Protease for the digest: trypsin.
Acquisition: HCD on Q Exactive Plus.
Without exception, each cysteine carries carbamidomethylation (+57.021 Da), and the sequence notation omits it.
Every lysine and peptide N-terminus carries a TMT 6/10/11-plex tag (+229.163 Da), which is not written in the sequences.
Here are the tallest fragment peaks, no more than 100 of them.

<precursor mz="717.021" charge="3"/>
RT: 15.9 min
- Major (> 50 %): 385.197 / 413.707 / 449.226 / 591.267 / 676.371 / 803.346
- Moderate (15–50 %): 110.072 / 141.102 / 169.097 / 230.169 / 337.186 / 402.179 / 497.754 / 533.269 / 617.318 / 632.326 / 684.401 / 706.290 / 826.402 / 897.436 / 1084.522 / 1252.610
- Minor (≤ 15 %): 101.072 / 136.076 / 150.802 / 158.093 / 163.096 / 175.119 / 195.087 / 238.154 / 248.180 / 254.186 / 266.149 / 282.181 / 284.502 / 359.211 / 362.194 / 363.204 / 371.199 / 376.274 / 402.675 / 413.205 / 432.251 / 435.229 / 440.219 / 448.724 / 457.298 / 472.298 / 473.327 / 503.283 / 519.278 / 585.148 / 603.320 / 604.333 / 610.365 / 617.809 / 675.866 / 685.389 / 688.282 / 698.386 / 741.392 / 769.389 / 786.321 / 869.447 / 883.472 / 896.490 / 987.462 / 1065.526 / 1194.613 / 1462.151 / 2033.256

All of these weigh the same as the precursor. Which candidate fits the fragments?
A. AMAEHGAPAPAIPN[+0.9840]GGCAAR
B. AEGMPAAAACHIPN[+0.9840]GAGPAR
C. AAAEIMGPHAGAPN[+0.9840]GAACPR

Best fit: A
Number of matched b and y ions: 21 for A, 1 for B and 1 for C.

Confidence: near certain
Fragment matches: 413.707 -> b6++ | 803.346 -> y8 | 449.226 -> b7++ | 591.267 -> y6 | 385.197 -> b5++ | 632.326 -> b4 | 110.072 -> immonium H | 169.097 -> int AP | 533.269 -> b9++ | 897.436 -> b7 | 230.169 -> cleaved tag | 1084.522 -> y11 | 826.402 -> b6 | 337.186 -> int APAP | 706.290 -> y7 | 617.318 -> b11++ | 402.179 -> y8++ | 1252.610 -> y13 | 497.754 -> b8++ | 141.102 -> int AP-CO | 869.447 -> a7 | 282.181 -> int PAI | 503.283 -> b3 | 786.321 -> y8-NH3 | 175.119 -> y1 | 604.333 -> a4 | 769.389 -> b5 | 440.219 -> b7-H2O++ | 266.149 -> int PAP | 741.392 -> a5 | 432.251 -> b2 | 195.087 -> int HG | 1065.526 -> b9 | 987.462 -> y10 | 158.093 -> y1-NH3